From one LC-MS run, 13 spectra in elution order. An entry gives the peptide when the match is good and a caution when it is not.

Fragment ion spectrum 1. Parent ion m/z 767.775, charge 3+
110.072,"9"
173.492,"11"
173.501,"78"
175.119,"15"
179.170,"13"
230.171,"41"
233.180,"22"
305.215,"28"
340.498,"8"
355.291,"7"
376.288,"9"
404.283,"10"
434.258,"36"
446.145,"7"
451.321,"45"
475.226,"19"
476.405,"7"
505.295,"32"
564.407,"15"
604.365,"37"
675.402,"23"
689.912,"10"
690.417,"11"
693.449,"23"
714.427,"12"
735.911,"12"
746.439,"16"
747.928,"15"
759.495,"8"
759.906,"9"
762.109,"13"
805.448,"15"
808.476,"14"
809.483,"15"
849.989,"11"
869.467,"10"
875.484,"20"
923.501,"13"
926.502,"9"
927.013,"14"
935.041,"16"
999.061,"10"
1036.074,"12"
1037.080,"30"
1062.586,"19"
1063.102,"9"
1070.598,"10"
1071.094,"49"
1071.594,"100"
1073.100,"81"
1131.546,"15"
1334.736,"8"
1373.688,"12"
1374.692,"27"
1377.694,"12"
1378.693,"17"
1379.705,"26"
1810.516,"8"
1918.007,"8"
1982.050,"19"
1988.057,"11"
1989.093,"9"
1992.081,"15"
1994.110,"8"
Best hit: (tmtpro)-EAVAAEAK(tmtpro)DDELK(tmtpro) (near certain)
Neutral mass: 2300.303 Da
Fragment annotation: 305.22 is cleaved tag | 434.26 is b1 | 451.32 is y1 | 505.30 is b2 | 564.41 is y2 | 604.37 is b3 | 675.40 is b4 | 689.91 is b8^2+ | 690.42 is b8^2+ M+1 | 693.45 is y3 | 746.44 is b5 | 762.11 is precursor-17^3+ | 805.45 is y9-17^2+ | 808.48 is y4 | 869.47 is b11^2+ | 875.48 is b6 | 923.50 is y5

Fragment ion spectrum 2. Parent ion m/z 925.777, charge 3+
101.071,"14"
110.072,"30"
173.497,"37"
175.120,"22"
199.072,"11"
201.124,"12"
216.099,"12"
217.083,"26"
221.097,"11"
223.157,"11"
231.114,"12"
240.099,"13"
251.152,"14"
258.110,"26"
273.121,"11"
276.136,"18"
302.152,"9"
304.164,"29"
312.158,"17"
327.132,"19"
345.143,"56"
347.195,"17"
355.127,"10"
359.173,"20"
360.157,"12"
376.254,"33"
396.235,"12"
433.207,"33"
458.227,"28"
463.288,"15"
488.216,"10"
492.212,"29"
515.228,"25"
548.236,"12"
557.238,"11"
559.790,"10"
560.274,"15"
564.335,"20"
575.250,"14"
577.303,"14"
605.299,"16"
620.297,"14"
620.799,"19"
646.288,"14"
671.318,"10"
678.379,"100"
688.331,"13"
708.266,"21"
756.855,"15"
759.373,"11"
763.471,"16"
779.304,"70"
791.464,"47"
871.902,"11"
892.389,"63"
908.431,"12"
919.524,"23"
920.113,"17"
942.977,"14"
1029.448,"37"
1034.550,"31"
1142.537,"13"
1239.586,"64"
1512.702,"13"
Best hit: (tmtpro)-ASTNIQDTEGNTPLHLAC(cam)DEER (near certain)
Neutral mass: 2774.309 Da
Fragment annotation: 101.07 is Q immonium | 110.07 is H immonium | 175.12 is y1 | 199.07 is internal-DT-18 | 216.10 is internal-TN | 217.08 is internal-DT | 223.16 is internal-LH-28 | 251.15 is internal-LH | 273.12 is internal-GNT | 304.16 is y2 | 327.13 is internal-QDT-18 | 345.14 is internal-QDT | 376.25 is b1 | 433.21 is y3 | 458.23 is internal-IQDT | 463.29 is b2 | 515.23 is y8^2+ | 548.24 is y4 | 564.34 is b3 | 620.30 is y10^2+ | 620.80 is y10^2+ M+1 | 678.38 is b4 | 708.27 is y5 | 763.47 is a5 | 779.30 is y6 | 791.46 is b5 | 892.39 is y7 | 919.52 is b6 | 920.11 is precursor-17^3+ | 1029.45 is y8 | 1034.55 is b7 | 1142.54 is y9 | 1239.59 is y10

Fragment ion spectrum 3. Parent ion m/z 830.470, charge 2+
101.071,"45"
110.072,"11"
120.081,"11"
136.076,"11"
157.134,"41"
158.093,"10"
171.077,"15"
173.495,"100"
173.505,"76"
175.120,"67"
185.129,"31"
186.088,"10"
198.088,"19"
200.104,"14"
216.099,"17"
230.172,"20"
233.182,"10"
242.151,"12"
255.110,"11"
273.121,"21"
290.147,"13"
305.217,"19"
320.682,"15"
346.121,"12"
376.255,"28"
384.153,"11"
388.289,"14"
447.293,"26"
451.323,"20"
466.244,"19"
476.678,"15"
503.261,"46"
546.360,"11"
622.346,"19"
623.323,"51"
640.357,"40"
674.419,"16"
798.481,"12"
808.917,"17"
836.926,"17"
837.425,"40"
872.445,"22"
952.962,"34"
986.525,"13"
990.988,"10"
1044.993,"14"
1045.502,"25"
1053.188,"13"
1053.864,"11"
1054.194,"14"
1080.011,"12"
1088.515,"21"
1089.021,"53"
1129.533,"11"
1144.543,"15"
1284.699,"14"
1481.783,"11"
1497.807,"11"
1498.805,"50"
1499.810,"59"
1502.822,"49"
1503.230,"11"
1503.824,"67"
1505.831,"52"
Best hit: (tmtpro)-AAVQLLQEQEAR (very likely)
Neutral mass: 1658.925 Da
Fragment annotation: 101.07 is Q immonium | 158.09 is y1-17 | 175.12 is y1 | 305.22 is cleaved tag | 376.26 is b1 | 447.29 is b2 | 503.26 is y4 | 546.36 is b3 | 674.42 is b4 | 986.53 is y8 | 1284.70 is y11

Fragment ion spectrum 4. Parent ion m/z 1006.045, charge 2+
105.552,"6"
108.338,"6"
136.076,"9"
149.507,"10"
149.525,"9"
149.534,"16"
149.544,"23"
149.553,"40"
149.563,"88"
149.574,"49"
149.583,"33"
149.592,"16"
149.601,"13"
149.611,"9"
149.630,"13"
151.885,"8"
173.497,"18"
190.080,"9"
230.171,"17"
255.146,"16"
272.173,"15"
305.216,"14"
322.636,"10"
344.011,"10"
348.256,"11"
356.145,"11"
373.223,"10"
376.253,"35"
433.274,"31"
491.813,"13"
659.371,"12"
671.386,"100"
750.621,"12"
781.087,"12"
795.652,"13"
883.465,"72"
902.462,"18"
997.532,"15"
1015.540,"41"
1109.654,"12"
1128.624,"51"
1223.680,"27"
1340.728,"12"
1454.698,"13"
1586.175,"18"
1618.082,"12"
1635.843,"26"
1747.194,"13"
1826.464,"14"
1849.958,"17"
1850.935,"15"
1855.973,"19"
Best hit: (tmtpro)-AGPEENLIPDAQVTPR (near certain)
Neutral mass: 2010.075 Da
Fragment annotation: 255.15 is y2-17 | 272.17 is y2 | 305.22 is cleaved tag | 348.26 is a1 | 356.15 is internal-PEE | 373.22 is y3 | 376.25 is b1 | 433.27 is b2 | 659.37 is b4 | 671.39 is y6 | 883.47 is y8 | 902.46 is b6 | 997.53 is precursor-17^2+ | 1015.54 is b7 | 1128.62 is b8 | 1223.68 is y11 | 1635.84 is y15

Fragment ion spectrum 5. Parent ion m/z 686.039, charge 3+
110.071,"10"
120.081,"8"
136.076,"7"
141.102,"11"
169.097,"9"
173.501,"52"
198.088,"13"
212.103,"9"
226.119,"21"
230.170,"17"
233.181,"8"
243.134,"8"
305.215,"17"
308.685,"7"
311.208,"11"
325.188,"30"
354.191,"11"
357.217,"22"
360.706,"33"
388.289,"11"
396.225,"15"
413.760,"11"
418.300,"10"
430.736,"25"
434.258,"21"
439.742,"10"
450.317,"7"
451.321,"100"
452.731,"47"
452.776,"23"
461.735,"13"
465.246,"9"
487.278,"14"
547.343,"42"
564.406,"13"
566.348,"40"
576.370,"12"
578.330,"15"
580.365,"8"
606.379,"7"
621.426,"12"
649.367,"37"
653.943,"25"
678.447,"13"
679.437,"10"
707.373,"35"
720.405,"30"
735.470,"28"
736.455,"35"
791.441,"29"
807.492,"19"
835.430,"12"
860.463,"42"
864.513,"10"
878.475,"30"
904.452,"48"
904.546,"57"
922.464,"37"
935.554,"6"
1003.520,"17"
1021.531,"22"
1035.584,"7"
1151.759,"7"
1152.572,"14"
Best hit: (tmtpro)-ELC(cam)QSVMPAGIDK(tmtpro) (near certain)
Neutral mass: 2055.095 Da
Fragment annotation: 141.10 is internal-PA-28 | 169.10 is internal-PA | 226.12 is internal-PAG | 305.22 is cleaved tag | 434.26 is b1 | 451.32 is y1 | 452.78 is y6^2+ | 547.34 is b2 | 566.35 is y2 | 679.44 is y3 | 707.37 is b3 | 736.46 is y4 | 807.49 is y5 | 835.43 is b4 | 904.45 is b5-18 | 904.55 is y6 | 922.46 is b5 | 1003.52 is b6-18 | 1021.53 is b6 | 1035.58 is y7 | 1152.57 is b7
Another precursor seems to contribute: (tmtpro)-C(cam)LAAASLEAEGGGLK(tmtpro) (3+), giving 564.41 is y2 | 578.33 is b2 | 621.43 is y3 | 649.37 is b3 | 678.45 is y4 | 720.41 is b4 | 735.47 is y5 | 791.44 is b5 | 864.51 is y6 | 878.48 is b6 | 935.55 is y7

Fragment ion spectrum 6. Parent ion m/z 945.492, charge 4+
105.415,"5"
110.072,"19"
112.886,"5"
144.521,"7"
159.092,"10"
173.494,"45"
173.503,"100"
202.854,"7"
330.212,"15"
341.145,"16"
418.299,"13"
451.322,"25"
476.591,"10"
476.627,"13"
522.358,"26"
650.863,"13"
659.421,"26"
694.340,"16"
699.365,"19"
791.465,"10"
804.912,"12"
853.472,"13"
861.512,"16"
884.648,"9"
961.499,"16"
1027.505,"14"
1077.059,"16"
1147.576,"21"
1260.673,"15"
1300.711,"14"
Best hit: (tmtpro)-EMEPLGWIHTQPNESPQLSPQDVTTHAK(tmtpro) (very likely)
Neutral mass: 3777.939 Da
Fragment annotation: 110.07 is H immonium | 159.09 is W immonium | 330.21 is y3^2+ | 341.15 is internal-PNE | 451.32 is y1 | 522.36 is y2 | 650.86 is y9^2+ | 659.42 is y3 | 694.34 is b3 | 699.37 is b9^2+ | 804.91 is b11-18^2+ | 861.51 is y5 | 961.50 is b6 | 1027.51 is b15^2+ | 1077.06 is y17^2+ | 1147.58 is b7 | 1260.67 is b8 | 1300.71 is y9

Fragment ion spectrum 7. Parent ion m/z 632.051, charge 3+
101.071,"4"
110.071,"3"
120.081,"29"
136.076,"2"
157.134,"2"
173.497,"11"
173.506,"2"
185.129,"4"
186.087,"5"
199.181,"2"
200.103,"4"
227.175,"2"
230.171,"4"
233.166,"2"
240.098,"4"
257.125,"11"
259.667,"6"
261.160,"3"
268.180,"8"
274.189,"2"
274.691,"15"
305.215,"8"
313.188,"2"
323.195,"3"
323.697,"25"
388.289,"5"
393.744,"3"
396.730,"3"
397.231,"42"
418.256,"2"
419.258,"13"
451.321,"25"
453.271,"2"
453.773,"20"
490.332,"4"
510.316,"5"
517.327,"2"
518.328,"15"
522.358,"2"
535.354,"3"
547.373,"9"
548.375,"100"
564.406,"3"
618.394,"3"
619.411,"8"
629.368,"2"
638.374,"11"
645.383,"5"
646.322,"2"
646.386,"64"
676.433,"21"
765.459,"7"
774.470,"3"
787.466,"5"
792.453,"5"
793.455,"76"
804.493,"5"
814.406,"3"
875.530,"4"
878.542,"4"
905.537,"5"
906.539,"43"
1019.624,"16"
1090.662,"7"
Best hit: (tmtpro)-LESGLAALTPSVK(tmtpro) (toss-up)
Neutral mass: 1893.131 Da
Fragment annotation: 418.26 is y5^2+ | 451.32 is y1 | 510.32 is y7^2+ | 619.41 is y3-18 | 1019.62 is y7 | 1090.66 is y8

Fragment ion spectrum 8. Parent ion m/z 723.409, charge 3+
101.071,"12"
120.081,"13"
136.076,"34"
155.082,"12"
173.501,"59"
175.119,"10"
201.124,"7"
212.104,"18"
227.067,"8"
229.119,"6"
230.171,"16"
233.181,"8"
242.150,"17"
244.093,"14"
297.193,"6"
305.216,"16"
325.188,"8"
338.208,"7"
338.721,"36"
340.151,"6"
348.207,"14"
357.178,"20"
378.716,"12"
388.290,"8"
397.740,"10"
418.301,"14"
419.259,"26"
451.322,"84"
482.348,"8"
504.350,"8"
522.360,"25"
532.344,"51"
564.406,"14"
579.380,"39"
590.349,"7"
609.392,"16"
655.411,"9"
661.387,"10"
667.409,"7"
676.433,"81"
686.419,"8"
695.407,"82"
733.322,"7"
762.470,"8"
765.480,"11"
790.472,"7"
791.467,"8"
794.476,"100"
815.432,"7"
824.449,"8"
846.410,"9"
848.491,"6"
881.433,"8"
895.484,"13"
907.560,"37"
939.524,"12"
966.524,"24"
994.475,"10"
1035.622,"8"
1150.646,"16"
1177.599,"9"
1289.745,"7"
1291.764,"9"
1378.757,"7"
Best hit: (tmtpro)-NIYVLQDLDNPGAK(tmtpro) (near certain)
Neutral mass: 2167.205 Da
Fragment annotation: 101.07 is Q immonium | 136.08 is Y immonium | 155.08 is internal-PG | 201.12 is internal-DL-28 | 212.10 is internal-NP | 229.12 is internal-DL | 242.15 is internal-LQ | 244.09 is internal-QD | 305.22 is cleaved tag | 338.72 is y4^2+ | 357.18 is internal-LQD | 419.26 is b1 | 451.32 is y1 | 504.35 is a2 | 522.36 is y2 | 532.34 is b2 | 579.38 is y3 | 667.41 is a3 | 676.43 is y4 | 695.41 is b3 | 790.47 is y5 | 794.48 is b4 | 907.56 is b5 | 1035.62 is b6 | 1150.65 is b7 | 1378.76 is b9

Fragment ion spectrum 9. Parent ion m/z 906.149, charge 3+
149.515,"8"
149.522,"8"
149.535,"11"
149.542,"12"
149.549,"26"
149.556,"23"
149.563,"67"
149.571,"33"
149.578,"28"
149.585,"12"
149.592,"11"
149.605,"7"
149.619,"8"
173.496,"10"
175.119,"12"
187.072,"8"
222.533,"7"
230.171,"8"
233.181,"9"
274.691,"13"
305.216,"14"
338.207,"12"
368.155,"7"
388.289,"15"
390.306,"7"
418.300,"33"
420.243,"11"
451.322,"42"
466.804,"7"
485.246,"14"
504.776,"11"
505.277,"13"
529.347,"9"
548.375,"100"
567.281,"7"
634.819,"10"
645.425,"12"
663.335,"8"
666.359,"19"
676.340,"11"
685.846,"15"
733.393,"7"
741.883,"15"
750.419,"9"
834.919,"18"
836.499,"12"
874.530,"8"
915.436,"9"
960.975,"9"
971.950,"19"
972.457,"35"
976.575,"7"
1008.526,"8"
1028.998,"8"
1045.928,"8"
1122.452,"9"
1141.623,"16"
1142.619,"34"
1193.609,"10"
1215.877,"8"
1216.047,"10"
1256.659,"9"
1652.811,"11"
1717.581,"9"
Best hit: (tmtpro)-RFLDGDEMTLADC(cam)NLLPK(tmtpro) (very likely)
Neutral mass: 2715.425 Da
Fragment annotation: 274.69 is y2^2+ | 305.22 is cleaved tag | 451.32 is y1 | 504.78 is b6^2+ | 505.28 is b6^2+ M+1 | 548.38 is y2 | 634.82 is b8^2+ | 676.34 is b9-18^2+ | 741.88 is b10^2+ | 834.92 is b12^2+ | 836.50 is b4 | 971.95 is b14^2+ | 972.46 is b14^2+ M+1

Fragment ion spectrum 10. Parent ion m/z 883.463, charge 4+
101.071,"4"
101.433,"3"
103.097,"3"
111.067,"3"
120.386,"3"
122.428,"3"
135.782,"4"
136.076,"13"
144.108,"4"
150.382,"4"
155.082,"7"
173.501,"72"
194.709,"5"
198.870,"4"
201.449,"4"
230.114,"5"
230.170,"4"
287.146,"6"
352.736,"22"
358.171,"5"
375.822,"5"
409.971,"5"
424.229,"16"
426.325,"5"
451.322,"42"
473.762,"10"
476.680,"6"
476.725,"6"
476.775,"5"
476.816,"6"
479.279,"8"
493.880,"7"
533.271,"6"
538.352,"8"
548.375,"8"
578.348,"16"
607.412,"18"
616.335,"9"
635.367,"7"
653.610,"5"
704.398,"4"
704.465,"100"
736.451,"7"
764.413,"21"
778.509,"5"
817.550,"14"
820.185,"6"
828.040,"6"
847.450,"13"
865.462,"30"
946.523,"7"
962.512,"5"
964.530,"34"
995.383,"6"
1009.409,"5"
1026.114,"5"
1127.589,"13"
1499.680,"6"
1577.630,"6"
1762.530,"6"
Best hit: (tmtpro)-SSVGETVYGGSDELSDDITQQQLLPGVK(tmtpro) (very likely)
Neutral mass: 3529.823 Da
Fragment annotation: 101.07 is Q immonium | 136.08 is Y immonium | 155.08 is internal-PG | 230.11 is internal-TQ | 352.74 is y4^2+ | 358.17 is internal-TQQ | 451.32 is y1 | 479.28 is b2 | 578.35 is b3 | 607.41 is y3 | 635.37 is b4 | 704.47 is y4 | 764.41 is b5 | 817.55 is y5 | 847.45 is b6-18 | 865.46 is b6 | 946.52 is b7-18 | 964.53 is b7 | 1127.59 is b8

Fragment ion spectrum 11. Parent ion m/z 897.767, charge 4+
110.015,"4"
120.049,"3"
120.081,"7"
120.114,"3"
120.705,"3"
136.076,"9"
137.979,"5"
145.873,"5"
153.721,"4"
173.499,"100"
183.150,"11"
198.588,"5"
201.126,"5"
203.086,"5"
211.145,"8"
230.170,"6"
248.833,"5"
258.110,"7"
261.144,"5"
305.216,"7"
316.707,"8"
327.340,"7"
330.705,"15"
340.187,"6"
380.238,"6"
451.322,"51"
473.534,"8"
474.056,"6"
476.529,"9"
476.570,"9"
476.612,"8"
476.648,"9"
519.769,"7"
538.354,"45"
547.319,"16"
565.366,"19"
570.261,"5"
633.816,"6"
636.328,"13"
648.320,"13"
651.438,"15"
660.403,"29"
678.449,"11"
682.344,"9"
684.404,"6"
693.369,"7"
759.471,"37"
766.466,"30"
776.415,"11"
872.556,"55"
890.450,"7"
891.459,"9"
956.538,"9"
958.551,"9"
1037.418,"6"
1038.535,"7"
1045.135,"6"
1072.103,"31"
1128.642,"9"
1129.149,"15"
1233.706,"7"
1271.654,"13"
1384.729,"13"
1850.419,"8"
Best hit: (tmtpro)-QNIVLPPDDK(tmtpro)GELDLPLENLDLSK(tmtpro) (very likely)
Neutral mass: 3587.039 Da
Fragment annotation: 305.22 is cleaved tag | 340.19 is internal-PLE | 451.32 is y1 | 538.35 is y2 | 547.32 is b2 | 651.44 is y3 | 660.40 is b3 | 682.34 is internal-PLENLD | 759.47 is b4 | 766.47 is y4 | 872.56 is b5 | 1072.10 is b14^2+ | 1128.64 is b15^2+ | 1129.15 is b15^2+ M+1 | 1233.71 is b17^2+

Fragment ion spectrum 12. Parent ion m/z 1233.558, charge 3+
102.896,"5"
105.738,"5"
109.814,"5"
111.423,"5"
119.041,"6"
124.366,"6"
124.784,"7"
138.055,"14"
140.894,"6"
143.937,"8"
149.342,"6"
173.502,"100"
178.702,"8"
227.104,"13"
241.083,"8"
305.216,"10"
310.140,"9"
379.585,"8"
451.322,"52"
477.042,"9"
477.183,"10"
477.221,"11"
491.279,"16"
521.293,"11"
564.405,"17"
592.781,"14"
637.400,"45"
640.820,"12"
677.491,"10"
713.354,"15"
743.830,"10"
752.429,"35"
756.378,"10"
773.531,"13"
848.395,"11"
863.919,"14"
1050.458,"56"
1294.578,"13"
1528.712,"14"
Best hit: (tmtpro)-SEPDDSDPFSFDGPEIMGC(cam)TGC(cam)QIDWK(tmtpro) (very likely)
Neutral mass: 3697.652 Da
Fragment annotation: 305.22 is cleaved tag | 451.32 is y1 | 521.29 is b2 | 637.40 is y2 | 752.43 is y3 | 848.40 is b5 | 1050.46 is b7 | 1294.58 is b9 | 1528.71 is y10

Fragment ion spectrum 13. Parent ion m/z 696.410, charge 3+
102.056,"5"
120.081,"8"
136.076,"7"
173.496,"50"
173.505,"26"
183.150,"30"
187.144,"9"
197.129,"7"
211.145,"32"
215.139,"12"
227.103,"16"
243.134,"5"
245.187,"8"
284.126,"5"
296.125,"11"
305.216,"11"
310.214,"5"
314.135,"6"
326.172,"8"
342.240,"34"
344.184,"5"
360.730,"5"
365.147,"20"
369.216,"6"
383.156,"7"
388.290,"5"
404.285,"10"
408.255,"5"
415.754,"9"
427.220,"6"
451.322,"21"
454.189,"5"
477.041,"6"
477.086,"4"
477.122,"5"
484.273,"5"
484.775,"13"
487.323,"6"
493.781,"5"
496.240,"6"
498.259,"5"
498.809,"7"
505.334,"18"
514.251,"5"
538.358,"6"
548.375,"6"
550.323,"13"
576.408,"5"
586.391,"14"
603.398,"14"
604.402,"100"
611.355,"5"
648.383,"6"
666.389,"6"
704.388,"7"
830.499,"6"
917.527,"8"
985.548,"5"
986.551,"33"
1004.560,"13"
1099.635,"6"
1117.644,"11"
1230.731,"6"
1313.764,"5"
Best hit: (tmtpro)-VTVPESSLITLETAPLL (near certain)
Neutral mass: 2086.208 Da
Fragment annotation: 102.06 is E immonium | 245.19 is y2 | 296.13 is internal-PES-18 | 305.22 is cleaved tag | 314.14 is internal-PES | 326.17 is internal-VPE | 342.24 is y3 | 344.18 is internal-TLE | 404.29 is b1 | 427.22 is internal-TVPE | 487.32 is b2-18 | 505.33 is b2 | 514.25 is internal-PESSL | 576.41 is a3 | 586.39 is b3-18 | 604.40 is b3 | 830.50 is b5 | 917.53 is b6 | 986.55 is b7-18 | 1004.56 is b7 | 1099.64 is b8-18 | 1117.64 is b8 | 1230.73 is b9 | 1313.76 is b10-18

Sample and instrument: Taxon: Mus musculus. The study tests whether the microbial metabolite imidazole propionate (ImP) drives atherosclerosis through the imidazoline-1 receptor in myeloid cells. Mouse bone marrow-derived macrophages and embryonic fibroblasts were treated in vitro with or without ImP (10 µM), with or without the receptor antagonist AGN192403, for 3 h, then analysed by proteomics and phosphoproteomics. Cleaved with trypsin. Instrument: Orbitrap Fusion; fragmentation: HCD.